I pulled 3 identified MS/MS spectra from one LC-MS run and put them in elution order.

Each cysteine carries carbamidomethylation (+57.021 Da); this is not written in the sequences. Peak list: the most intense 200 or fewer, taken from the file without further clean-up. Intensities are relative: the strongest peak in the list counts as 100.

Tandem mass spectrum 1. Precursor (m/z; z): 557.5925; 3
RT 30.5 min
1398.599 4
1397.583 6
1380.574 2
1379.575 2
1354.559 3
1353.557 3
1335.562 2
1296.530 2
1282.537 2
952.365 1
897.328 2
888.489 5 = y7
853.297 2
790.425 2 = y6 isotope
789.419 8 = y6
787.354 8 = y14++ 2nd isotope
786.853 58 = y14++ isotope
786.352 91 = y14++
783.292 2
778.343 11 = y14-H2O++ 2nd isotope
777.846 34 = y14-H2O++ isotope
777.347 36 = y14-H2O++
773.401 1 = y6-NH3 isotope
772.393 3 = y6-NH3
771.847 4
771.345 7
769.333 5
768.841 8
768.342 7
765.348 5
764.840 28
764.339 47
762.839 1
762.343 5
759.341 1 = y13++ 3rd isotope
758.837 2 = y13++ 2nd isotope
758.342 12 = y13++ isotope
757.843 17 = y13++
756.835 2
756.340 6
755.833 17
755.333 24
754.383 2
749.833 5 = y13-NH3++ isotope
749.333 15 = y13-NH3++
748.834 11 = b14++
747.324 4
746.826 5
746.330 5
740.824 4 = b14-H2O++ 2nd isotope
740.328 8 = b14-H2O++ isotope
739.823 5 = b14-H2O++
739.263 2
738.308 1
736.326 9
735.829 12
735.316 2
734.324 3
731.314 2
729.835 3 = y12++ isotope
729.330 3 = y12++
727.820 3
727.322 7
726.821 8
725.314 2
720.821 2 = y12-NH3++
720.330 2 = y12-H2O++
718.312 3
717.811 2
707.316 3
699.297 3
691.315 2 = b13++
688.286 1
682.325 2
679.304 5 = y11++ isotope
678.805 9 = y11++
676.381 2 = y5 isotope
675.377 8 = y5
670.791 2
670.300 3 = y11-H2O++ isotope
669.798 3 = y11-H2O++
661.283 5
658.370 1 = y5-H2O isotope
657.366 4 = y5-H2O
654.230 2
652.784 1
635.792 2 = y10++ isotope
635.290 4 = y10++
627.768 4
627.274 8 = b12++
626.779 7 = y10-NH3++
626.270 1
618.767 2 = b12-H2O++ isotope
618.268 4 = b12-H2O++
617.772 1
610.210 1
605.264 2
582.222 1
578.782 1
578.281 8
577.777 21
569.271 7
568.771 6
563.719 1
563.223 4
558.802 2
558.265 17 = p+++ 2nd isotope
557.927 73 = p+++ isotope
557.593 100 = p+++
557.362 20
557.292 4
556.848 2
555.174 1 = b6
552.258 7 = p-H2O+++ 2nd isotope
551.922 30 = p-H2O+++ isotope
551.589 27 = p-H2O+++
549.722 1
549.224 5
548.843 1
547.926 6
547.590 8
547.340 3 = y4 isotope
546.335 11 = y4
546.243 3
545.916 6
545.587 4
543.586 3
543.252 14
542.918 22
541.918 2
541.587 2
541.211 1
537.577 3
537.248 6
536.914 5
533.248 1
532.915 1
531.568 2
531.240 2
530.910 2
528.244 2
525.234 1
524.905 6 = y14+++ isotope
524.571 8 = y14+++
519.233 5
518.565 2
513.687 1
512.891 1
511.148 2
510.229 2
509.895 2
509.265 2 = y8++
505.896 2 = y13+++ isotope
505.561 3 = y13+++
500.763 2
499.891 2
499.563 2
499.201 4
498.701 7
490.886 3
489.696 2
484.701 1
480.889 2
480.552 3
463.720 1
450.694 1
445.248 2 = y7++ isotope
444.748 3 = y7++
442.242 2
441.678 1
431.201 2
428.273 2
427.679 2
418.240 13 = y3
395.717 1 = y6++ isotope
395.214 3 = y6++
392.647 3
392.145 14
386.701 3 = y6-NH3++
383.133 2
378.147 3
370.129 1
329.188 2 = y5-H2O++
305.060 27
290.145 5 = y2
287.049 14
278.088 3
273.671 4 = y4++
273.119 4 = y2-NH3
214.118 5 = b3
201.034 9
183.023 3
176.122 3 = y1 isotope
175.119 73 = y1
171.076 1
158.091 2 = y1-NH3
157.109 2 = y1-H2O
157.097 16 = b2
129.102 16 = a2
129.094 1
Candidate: VGGTSDVEVNEKKDR with a calcium ion in place of two protons (+37.947 Da) (unlocalised) - 90%

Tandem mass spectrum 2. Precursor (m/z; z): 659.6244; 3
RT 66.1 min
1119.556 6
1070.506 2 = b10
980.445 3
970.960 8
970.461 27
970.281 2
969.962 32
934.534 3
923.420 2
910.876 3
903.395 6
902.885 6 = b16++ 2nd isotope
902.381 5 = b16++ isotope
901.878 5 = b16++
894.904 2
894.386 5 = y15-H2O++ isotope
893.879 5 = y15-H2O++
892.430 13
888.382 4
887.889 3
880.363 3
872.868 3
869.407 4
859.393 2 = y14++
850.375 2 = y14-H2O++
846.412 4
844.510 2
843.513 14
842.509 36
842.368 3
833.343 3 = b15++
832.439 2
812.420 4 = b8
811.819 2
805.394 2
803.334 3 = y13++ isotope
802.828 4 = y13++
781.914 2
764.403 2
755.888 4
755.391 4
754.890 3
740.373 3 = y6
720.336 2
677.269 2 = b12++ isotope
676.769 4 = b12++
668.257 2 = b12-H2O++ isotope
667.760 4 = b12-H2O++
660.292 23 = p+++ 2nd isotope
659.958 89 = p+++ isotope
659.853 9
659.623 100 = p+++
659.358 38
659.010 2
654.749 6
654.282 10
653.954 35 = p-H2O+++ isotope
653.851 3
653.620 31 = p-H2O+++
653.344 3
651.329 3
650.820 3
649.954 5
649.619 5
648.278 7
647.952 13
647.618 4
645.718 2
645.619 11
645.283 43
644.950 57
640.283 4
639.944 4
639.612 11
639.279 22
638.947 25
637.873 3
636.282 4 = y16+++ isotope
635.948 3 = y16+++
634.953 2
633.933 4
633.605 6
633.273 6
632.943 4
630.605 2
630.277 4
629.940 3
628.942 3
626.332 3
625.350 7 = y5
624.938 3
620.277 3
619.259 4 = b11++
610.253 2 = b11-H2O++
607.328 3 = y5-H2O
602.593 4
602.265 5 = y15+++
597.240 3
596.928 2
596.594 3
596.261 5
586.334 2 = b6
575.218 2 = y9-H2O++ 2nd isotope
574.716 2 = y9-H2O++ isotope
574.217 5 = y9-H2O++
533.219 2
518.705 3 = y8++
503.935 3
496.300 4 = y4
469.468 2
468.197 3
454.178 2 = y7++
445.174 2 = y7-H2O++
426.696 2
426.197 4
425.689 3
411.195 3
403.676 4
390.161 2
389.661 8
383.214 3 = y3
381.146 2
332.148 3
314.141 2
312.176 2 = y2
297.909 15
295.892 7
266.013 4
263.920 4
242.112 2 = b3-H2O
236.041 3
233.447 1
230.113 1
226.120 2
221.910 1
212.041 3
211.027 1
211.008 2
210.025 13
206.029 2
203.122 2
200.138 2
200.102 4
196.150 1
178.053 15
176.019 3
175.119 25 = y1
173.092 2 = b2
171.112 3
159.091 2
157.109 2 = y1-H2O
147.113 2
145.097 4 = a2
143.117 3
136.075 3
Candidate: ATSLGRPEEEEDELAHR and a calcium ion in place of two protons (+37.947 Da), position not fixed by the fragments - 90%

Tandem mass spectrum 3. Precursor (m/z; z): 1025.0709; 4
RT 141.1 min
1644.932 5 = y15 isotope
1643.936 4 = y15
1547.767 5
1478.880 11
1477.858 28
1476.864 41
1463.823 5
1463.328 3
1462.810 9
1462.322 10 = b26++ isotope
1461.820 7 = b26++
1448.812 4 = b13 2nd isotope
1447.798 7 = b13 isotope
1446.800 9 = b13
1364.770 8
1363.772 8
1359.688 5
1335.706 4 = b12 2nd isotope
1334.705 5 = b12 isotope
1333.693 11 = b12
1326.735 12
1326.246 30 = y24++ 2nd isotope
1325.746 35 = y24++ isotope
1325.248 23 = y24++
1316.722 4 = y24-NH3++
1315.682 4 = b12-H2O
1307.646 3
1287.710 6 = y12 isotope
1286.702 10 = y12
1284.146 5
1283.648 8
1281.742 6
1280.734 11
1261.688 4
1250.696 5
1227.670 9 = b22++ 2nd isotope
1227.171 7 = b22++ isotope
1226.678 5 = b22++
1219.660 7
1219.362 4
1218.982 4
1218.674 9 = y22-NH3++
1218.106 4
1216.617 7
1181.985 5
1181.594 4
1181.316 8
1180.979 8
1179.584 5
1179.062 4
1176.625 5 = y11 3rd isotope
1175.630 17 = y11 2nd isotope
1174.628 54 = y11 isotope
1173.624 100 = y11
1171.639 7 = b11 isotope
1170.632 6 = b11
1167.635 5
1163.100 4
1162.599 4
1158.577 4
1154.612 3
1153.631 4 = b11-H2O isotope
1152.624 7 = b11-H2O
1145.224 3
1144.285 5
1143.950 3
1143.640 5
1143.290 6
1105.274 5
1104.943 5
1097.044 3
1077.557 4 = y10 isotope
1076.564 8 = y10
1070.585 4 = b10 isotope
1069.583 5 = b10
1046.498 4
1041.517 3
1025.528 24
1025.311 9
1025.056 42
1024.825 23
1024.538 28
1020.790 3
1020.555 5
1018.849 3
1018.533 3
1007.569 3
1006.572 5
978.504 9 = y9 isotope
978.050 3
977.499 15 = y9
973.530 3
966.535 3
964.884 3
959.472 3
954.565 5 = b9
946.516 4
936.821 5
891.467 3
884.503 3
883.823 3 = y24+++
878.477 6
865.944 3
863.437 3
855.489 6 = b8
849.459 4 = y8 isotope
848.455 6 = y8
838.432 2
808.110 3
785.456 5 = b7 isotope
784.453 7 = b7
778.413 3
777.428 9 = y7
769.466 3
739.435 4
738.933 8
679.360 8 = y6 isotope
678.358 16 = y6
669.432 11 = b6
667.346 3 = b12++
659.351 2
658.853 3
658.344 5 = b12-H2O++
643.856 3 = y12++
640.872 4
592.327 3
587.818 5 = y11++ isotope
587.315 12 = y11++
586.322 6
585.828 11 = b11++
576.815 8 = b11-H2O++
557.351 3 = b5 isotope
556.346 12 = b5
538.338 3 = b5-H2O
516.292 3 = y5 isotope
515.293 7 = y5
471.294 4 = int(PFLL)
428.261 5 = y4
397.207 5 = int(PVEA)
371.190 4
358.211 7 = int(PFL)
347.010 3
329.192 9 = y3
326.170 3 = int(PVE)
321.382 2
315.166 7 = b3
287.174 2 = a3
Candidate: SVQKLLDAVDTYIPVPARDLEKPFLLPVEAVYSVPGR at M+2 - 99%
Formula: C190H304N46O54
Matched intensity: 55%

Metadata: Organisms in this study: Homo sapiens and Mus musculus. The digest was prepared with trypsin. Instrument used: Q Exactive.